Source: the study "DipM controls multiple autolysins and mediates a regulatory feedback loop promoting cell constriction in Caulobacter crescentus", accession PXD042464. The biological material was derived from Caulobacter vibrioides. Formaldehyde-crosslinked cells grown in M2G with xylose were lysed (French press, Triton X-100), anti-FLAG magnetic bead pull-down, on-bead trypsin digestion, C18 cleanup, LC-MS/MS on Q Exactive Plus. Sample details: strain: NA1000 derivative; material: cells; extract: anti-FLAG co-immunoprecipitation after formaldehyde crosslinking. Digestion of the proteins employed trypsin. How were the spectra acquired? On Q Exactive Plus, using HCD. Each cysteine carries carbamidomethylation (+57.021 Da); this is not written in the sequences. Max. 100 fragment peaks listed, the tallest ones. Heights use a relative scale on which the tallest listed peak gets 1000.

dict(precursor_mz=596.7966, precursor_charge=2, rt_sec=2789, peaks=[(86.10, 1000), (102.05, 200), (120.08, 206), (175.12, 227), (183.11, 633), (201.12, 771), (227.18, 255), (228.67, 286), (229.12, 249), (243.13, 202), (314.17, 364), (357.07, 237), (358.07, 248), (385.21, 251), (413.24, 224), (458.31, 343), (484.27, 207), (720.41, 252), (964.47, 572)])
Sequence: EVEDFDGLLR
Posterior probability: 90%
Calculated monoisotopic mass: 1191.5772 Da; Error: +1.2 ppm; Intensity explained: 61%; Observed mass: 1191.579 Da; Residues the ladder does not order: E1-V2, E3-D4, F5-D6, G7-L9
Assignments:
86.10  immonium L/I
102.05  a1+
120.08  immonium F
175.12  y1+
201.12  a2+
227.18  int(LL)
229.12  b2+
458.31  y4+
720.41  y6+
964.47  y8+